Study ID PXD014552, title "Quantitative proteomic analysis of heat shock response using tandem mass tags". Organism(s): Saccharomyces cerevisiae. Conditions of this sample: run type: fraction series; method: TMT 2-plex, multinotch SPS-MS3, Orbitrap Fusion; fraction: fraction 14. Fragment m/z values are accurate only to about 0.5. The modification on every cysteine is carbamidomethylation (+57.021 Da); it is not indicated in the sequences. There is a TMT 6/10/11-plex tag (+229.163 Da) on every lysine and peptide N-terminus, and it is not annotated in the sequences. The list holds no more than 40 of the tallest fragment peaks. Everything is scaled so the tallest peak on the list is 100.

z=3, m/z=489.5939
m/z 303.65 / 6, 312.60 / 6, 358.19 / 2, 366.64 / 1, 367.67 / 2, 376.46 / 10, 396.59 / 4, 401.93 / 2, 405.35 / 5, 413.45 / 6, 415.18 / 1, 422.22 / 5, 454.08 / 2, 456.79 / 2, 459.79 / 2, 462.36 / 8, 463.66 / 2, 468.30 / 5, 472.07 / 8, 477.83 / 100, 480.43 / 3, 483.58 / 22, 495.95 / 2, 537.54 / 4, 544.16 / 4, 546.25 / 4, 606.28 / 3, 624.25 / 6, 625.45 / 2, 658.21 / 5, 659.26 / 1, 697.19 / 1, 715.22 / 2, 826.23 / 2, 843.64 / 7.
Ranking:
  NAENGQM[Oxidation]TK (confident)
PTMs: oxidation on M7 | Elemental formula: C54[13C]8H105N15[15N]2O21S | Source protein: tRNA (guanine-N(7)-)-methyltransferase (TRM8, Q12009) | Species: Saccharomyces cerevisiae | Neutral mass: 1465.760 Da
Interpreted peaks: 624.25: y3 +M[Oxidation]TK | 312.60: y3^2+ | 376.46: y4^2+ +Q | 405.35: y5^2+ +G | 462.36: y6^2+ +N | 415.18: b2 +NA | 544.16: b3 +E | 658.21: b4 +N | 715.22: b5 +G | 422.22: b6^2+ +Q | 546.25: b8^2+ +M[Oxidation]T | 606.28: y3-H2O | 483.58: precursor-H2O^3+ | 659.26: b4 iso1